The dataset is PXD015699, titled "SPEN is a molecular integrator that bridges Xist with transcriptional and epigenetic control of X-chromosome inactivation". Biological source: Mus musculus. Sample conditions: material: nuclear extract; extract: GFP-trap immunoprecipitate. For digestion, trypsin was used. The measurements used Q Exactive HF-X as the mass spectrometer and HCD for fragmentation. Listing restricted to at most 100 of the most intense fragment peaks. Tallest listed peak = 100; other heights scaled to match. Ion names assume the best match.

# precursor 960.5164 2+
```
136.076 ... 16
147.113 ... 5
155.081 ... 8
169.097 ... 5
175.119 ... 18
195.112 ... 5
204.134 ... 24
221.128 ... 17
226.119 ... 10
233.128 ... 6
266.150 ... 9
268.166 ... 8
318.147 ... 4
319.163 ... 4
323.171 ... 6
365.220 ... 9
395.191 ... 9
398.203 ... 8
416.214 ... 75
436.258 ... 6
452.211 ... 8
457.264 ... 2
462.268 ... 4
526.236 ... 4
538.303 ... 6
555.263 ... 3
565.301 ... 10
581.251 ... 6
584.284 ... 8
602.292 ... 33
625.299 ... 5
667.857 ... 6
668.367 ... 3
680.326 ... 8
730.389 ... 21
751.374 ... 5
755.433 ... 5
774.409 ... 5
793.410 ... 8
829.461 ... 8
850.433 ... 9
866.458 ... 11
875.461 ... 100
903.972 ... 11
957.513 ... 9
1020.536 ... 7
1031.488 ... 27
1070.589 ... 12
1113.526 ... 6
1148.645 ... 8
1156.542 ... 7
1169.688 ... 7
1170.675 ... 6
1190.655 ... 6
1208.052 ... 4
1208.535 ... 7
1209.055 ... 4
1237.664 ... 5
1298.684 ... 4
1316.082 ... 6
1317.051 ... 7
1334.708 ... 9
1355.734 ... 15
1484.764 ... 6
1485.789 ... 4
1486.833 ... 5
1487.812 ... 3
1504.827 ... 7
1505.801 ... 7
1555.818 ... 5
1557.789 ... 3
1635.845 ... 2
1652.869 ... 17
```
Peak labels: y16(2+) (875.461) | y4 (416.214) | y5 (602.292) | y2 (204.134) | y6 (730.389) | y15 (1652.869) | y12 (1355.734) | y9 (1070.589) | y16-H2O(2+) (866.458) | y17(2+) (903.972) | b6 (565.301) | y8 (957.513) | b4 (365.220) | int PPAE (395.191) | b9 (850.433) | int PPA (266.150) | int GP (155.081) | y7 (829.461) | y4-H2O (398.203) | y5-H2O (584.284) | b3 (268.166) | y10 (1169.688) | b14 (1504.827) | b5 (436.258) | int GPPA (323.171) | b12 (1190.655) | y13 (1484.764) | int PP (195.112) | b14-H2O (1486.833) | int PA (169.097) | y14 (1555.818) | y1 (147.113) | b8 (751.374) | y3 (319.163) | b14-NH3 (1487.812) | y15-NH3 (1635.845)
ID: LGPPAEGEVIQVKWPDGK
Confidence in the match: near certain
Mass error: +1.6 ppm
Intensity explained: 65%
Bonds covered: 16 of 17
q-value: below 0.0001
Protein: Lysine-specific demethylase 4C (Kdm4c, Q8VCD7)
Species: Mus musculus
Observed mass: 1919.018 Da
Residues whose order the peaks leave open: G7-E8